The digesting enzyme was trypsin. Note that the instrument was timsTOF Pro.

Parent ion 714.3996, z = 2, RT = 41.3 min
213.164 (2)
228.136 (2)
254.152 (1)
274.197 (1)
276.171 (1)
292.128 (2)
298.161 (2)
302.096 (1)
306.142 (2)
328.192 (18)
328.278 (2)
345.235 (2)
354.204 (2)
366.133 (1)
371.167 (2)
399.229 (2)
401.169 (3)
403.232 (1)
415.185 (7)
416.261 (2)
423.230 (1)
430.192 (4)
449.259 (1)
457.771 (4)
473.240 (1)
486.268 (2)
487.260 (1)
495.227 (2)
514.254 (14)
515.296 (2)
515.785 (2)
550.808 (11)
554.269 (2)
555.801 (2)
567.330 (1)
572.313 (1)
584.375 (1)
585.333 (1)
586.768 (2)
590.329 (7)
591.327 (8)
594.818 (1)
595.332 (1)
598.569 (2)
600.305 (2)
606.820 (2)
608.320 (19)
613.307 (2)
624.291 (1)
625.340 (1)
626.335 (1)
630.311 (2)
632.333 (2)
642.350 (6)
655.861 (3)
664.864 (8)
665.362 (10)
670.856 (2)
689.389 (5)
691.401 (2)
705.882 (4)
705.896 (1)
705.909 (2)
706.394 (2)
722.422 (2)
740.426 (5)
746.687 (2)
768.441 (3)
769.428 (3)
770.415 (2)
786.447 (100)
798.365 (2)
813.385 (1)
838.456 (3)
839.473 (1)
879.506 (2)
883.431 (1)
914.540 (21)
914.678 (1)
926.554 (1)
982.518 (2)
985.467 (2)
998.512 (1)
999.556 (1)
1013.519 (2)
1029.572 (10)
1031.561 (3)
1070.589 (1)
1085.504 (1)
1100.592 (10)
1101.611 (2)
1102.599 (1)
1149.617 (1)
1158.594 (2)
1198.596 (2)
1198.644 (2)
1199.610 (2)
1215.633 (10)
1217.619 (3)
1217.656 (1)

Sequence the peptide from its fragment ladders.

Given a precursor m/z of 714.3996 and a charge of 2+, the neutral mass equals 1426.785 Da.

Beginning at water plus a proton (19.018), read the y ions from the C-terminus:
y? 416.261: +397.243 = residues not identified by this step
y? 590.329: +174.068 = a gap consistent with S + S
y? 689.389: +99.060 = V
y? 786.447: +97.058 = P
y? 914.540: +128.093 = K
y? 1029.572: +115.032 = D
y? 1100.592: +71.020 = A
y? 1215.633: +115.041 = D
MH+ minus the last y ion: 212.16 = tentatively L/I + V, order unknown

For the b series, read from the N-terminus and start from a proton (1.007):
b? 328.192: +327.185 = residues not identified by this step
b? 399.229: +71.037 = A
b? 514.254: +115.025 = D
b? 642.350: +128.096 = K
b? 838.456: +196.106 = tentatively P + V, order unknown

These steps get as far as (212.16 Da)DADKPV(174.068 Da)(397.243 Da), leaving the gaps open.

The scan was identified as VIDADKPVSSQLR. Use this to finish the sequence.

VI weighs 212.152, for the gap of 212.16.
SS weighs 174.064, for the gap of 174.068.
QLR weighs 397.244, for the gap of 397.243.
Calculated mass 1426.778 Da; observed 1426.785 Da.

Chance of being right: 0.99
Explained peaks: 786.45 -> y7, 914.54 -> y8, 608.32 -> y11++, 328.19 -> b3, 514.25 -> b5, 550.81 -> y10++, 1100.59 -> y10, 665.36 -> y12++ isotope, 1029.57 -> y9, 1215.63 -> y11, 664.86 -> y12++, 415.19 -> IDAD internal, 590.33 -> y5, 642.35 -> b6, 689.39 -> y6, 430.19 -> DADK internal, 457.77 -> y8++, 705.88 -> precursor-NH3++, 768.44 -> y7-H2O, 769.43 -> y7-NH3, 655.86 -> y12-H2O++, 838.46 -> b8, 416.26 -> y3, 399.23 -> b4, 486.27 -> y4-NH3, 1198.60 -> y11-NH3, 515.30 -> y9++, 302.10 -> DAD internal, 449.26 -> y8-NH3++, 572.31 -> y5-H2O